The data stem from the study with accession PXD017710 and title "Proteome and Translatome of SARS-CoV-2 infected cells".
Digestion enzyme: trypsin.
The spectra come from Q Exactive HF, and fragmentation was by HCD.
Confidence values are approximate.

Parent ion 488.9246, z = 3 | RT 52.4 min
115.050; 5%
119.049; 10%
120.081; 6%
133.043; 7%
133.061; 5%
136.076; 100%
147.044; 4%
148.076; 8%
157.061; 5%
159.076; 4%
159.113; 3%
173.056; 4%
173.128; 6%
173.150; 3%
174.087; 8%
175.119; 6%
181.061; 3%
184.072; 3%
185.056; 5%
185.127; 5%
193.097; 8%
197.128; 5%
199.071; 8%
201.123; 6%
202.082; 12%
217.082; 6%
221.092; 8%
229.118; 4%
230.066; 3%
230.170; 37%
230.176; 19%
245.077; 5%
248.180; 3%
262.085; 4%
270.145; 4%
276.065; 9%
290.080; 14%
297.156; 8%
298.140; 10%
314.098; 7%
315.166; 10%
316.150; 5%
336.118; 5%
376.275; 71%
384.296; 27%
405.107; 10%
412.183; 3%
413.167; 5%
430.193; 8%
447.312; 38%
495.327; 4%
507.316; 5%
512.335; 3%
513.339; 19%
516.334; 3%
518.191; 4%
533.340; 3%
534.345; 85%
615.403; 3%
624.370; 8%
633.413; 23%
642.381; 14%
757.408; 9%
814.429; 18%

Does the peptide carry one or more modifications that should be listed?
Yes, the peptide bears carbamidomethylation on C5 and a TMT 6/10/11-plex tag on K11.

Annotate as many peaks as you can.
mz,ion
133.043,imm(C(cam))
174.087,a2
184.072,b2-H2O
185.056,b2-NH3
202.082,b2
230.170,cleaved tag
297.156,b3-H2O
298.140,b3-NH3
315.166,b3
316.150,int(SLD)
376.275,y1
405.107,int(DC[Carbamidomethyl]E)
412.183,b4-H2O
413.167,b4-NH3
430.193,b4
447.312,y2
516.334,y3-H2O
518.191,int(LDC[Carbamidomethyl]E)
534.345,y3
615.403,y4-H2O
633.413,y4

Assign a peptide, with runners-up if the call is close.
NSLDC[Carbamidomethyl]EIVSAK[TMT6plex]
Certainty: 0.99

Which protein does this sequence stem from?
Adenylyl cyclase-associated protein 1 (CAP1, Q01518), residues 423 to 433.

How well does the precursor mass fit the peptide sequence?
Using the theoretical m/z of 488.9237, one obtains an error of +1.8 ppm.

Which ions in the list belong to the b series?
b2, b3 and b4.

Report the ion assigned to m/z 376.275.
m/z 376.275: y1, the last residue (K), charge 1+.